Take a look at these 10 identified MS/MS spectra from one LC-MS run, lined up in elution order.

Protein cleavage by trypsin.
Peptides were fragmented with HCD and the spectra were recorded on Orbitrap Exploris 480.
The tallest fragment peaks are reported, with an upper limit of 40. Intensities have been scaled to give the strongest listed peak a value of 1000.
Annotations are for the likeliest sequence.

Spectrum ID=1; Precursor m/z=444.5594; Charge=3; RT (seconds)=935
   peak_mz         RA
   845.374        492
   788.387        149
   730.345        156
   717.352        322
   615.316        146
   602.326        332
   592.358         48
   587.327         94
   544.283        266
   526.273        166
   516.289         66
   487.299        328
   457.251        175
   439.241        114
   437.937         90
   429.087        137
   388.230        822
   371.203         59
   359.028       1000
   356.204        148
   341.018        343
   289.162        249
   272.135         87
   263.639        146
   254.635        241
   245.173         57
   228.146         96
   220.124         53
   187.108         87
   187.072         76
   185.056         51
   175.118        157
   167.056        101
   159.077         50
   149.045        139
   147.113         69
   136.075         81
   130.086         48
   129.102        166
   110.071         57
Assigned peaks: 159.077 internal SA; 175.118 y1; 187.072 internal AD; 220.124 b4-H2O++; 228.146 b2; 263.639 b5-H2O++; 272.135 y2-NH3; 289.162 y2; 356.204 b3; 371.203 y3-NH3; 388.230 y3; 439.241 b4-H2O; 457.251 b4; 487.299 y4; 516.289 a5; 526.273 b5-H2O; 544.283 b5; 587.327 a6; 602.326 y5; 615.316 b6; 717.352 y6; 730.345 b7; 788.387 y7; 845.374 b8
Peptide call: RAQTSADDVVNR
Estimated confidence: very high

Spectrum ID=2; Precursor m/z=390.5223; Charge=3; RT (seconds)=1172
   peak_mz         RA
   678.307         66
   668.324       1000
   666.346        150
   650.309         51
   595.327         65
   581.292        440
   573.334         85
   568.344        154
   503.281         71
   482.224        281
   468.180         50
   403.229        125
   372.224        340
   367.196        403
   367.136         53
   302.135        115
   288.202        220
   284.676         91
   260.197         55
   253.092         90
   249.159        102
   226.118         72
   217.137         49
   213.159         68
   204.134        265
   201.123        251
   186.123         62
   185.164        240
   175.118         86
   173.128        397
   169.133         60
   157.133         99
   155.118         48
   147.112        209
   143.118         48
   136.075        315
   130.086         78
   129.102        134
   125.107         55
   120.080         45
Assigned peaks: 175.118 y1; 253.092 b2; 288.202 y2; 367.136 b3; 403.229 y3; 468.180 b4; 573.334 y5
Peptide call: DHNTEGLDIR
Estimated confidence: high

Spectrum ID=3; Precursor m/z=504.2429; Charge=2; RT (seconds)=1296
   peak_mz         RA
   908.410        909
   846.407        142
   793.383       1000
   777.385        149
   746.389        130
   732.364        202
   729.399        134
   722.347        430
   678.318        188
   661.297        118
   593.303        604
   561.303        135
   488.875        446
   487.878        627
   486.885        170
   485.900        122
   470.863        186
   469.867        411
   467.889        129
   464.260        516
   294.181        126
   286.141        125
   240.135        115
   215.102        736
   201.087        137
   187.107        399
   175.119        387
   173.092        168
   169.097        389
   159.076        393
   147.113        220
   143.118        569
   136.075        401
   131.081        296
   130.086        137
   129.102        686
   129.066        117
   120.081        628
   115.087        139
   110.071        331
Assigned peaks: 120.081 immonium F; 173.092 internal AE-CO; 175.119 y1; 187.107 a2; 201.087 internal AE; 215.102 b2; 286.141 b3; 464.260 y4; 593.303 y5; 722.347 y6; 793.383 y7; 908.410 y8
Peptide call: VDAEEFAAR
Estimated confidence: very high

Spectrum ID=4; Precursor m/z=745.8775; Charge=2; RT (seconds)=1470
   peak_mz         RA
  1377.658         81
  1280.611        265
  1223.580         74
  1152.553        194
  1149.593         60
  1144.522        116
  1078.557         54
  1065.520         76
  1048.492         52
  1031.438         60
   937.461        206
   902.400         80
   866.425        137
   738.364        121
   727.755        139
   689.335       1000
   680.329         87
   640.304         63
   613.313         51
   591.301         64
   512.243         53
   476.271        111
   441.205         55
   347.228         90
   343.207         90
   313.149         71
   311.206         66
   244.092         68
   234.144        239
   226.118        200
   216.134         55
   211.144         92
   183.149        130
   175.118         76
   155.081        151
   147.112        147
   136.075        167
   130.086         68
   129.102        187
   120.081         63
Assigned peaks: 120.081 immonium F; 129.102 y1-H2O; 130.086 y1-NH3; 147.112 y1; 155.081 internal PG; 183.149 a2; 211.144 b2; 216.134 y2-H2O; 226.118 internal PGA; 234.144 y2; 313.149 internal PGAS; 347.228 y3; 441.205 internal PGASQ; 476.271 y4; 512.243 internal PGASQA; 591.301 y5; 680.329 y13-H2O++; 689.335 y13++; 738.364 y6; 866.425 y7; 937.461 y8; 1048.492 y9-NH3; 1065.520 y9; 1144.522 b11; 1152.553 y10; 1223.580 y11; 1280.611 y12; 1377.658 y13
Peptide call: IPGASQAQFDELSK
Estimated confidence: very high

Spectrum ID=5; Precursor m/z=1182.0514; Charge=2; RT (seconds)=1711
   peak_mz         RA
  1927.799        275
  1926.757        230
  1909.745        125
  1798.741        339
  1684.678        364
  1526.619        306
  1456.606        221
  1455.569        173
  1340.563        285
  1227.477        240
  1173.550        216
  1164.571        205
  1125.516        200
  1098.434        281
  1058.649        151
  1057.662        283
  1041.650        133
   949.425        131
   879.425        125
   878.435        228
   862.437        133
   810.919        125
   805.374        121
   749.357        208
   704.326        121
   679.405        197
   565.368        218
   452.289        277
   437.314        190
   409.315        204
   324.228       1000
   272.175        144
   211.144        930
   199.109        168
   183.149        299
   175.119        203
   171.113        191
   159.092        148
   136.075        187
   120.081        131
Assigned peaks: 175.119 y1; 183.149 a2; 211.144 b2; 324.228 b3; 409.315 a4; 437.314 b4; 452.289 internal PLIQ; 565.368 b5; 679.405 b6; 704.326 y6; 805.374 y7; 949.425 y9; 1098.434 y10; 1125.516 y21++; 1173.550 p-NH3++; 1227.477 y11; 1340.563 y12; 1455.569 y13; 1526.619 y14; 1684.678 y16; 1798.741 y17; 1909.745 y18-NH3; 1926.757 y18
Peptide call: IPLIQNGTADLEC[Methylthio]GSTTNNAER
Estimated confidence: very high

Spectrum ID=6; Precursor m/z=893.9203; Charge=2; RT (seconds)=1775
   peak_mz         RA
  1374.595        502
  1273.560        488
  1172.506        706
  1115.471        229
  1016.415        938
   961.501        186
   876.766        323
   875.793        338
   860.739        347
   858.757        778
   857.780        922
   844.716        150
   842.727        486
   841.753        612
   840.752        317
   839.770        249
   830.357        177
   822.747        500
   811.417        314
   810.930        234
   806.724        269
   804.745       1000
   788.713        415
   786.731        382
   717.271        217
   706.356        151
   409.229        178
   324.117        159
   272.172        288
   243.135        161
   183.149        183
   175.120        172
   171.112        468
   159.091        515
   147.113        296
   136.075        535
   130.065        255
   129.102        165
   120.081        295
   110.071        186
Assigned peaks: 136.075 immonium Y; 171.112 b2; 175.120 y1; 324.117 y2; 717.271 y5; 830.357 y6; 1016.415 y8; 1115.471 y9; 1172.506 y10; 1273.560 y11; 1374.595 y12
Peptide call: VALETTGVGEITYEC[Methylthio]R
Estimated confidence: very high

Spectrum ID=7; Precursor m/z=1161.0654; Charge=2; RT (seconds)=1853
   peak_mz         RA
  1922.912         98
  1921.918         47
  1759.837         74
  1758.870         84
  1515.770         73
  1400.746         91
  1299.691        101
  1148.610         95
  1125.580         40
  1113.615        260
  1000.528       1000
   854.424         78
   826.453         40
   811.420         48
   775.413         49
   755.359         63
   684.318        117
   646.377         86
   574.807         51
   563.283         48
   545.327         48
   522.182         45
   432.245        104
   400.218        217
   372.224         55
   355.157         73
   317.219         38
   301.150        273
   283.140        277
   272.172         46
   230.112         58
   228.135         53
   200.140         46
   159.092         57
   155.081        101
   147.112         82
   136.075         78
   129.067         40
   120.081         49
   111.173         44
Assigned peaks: 136.075 immonium Y; 147.112 y1; 155.081 b2-H2O; 159.092 immonium W; 200.140 internal QV-CO; 228.135 internal QV; 230.112 internal TQ; 283.140 b3-H2O; 301.150 b3; 317.219 y3; 372.224 a4; 400.218 b4; 432.245 y4; 522.182 internal YDQD; 545.327 y5; 563.283 b5; 646.377 y6; 684.318 internal PQETLD; 775.413 y7; 1000.528 y9; 1113.615 y10; 1299.691 y11; 1400.746 y12; 1515.770 y13; 1758.870 y15; 1921.918 y16; 1922.912 y16 isotope
Peptide call: ATQVYDQDTWLPQETLDAVK
Estimated confidence: very high

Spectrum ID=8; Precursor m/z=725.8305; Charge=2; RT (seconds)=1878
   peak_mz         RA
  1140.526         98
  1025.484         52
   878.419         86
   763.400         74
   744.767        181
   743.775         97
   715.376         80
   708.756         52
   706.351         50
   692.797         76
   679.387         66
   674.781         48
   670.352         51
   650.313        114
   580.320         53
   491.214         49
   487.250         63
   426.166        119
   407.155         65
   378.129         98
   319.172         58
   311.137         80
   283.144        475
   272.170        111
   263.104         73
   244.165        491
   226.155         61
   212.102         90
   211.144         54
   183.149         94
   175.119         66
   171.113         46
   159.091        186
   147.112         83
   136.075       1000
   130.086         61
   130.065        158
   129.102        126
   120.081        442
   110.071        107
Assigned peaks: 120.081 immonium F; 129.102 y1-H2O; 130.086 y1-NH3; 136.075 immonium Y; 147.112 y1; 226.155 y2-H2O; 244.165 y2; 263.104 internal FD; 283.144 a2; 311.137 b2; 378.129 internal DFD; 407.155 internal YGAD; 426.166 b3; 487.250 y5; 491.214 internal DFDI; 650.313 y6; 763.400 y7; 878.419 y8; 1025.484 y9; 1140.526 y10
Peptide call: YFDFDIYGADPK
Estimated confidence: very high

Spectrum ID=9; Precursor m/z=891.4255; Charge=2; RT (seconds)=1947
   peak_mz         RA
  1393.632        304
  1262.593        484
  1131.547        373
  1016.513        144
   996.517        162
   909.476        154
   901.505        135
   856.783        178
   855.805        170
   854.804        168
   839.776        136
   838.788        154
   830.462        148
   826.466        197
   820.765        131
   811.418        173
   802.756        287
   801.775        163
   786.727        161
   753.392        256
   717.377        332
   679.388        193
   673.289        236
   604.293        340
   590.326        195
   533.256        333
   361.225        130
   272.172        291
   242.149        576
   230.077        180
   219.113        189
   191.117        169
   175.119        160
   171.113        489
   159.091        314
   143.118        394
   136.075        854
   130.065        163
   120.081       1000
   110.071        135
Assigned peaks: 120.081 immonium F; 143.118 a2; 171.113 b2; 191.117 internal AF-CO; 219.113 internal AF; 242.149 b3; 533.256 y5; 604.293 y6; 717.377 y7; 830.462 y8; 901.505 y9; 1131.547 y11; 1262.593 y12; 1393.632 y13
Peptide call: AVAFMMDDALLAGEEAK
Estimated confidence: very high

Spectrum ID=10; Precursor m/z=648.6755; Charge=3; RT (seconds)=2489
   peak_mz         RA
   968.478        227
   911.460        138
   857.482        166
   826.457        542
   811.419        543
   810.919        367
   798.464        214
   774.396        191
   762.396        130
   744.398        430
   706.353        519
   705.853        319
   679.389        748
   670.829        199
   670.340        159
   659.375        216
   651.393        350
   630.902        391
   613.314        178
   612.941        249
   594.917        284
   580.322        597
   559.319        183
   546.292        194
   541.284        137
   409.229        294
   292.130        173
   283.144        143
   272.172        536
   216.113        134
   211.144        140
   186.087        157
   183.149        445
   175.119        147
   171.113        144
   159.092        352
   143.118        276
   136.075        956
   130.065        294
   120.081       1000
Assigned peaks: 143.118 a2; 171.113 b2; 175.119 y1; 559.319 y5; 744.398 y7; 857.482 y8
Peptide call: GITEEIMEIALGQALEAR
Estimated confidence: high